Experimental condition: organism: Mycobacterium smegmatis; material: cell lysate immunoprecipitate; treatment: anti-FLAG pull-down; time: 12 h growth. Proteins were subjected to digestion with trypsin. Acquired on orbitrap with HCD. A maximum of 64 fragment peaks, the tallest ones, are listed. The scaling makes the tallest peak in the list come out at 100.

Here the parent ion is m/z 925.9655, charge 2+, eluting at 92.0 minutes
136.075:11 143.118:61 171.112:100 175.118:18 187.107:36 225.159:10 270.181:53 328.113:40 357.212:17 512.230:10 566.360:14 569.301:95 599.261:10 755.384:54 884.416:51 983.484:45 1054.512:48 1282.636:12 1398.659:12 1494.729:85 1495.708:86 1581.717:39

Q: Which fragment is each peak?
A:
ion	m/z
b2	171.112
b6	569.301
y13	1494.729
a2	143.118
y6	755.384
b3	270.181
y7	884.416
y9	1054.512
y8	983.484
PDD internal	328.113
VS internal	187.107
y1	175.118
b4	357.212
b12	1282.636

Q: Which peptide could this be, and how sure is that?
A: GIVSPDDLAVEWPAPER - 99%